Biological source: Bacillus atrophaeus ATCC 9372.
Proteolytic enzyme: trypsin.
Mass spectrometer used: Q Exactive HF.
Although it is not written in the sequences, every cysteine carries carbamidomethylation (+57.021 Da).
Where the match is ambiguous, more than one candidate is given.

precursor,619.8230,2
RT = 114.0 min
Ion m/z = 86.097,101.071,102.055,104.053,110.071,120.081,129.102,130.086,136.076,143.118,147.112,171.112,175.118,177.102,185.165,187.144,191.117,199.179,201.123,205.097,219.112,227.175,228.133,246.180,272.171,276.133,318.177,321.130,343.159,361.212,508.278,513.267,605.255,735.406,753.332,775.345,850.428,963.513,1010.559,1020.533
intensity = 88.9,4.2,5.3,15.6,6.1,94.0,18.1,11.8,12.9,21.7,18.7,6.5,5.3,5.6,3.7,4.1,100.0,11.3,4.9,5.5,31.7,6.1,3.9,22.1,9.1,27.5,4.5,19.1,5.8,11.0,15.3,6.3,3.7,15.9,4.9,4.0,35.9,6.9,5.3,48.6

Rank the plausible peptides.
AFGIDNLFDVK - near certain, 99%

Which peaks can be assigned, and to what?
86.097,imm(L/I)
120.081,imm(F)
129.102,y1-H2O+
130.086,y1-NH3+
143.118,int. GI-CO
147.112,y1+
171.112,int. GI
177.102,int. FG-CO
191.117,a2+
205.097,int. FG
219.112,b2+
228.133,int. NL
246.180,y2+
276.133,b3+
343.159,int. IDN
508.278,y4+
735.406,y6+
850.428,y7+
963.513,y8+
1020.533,y9+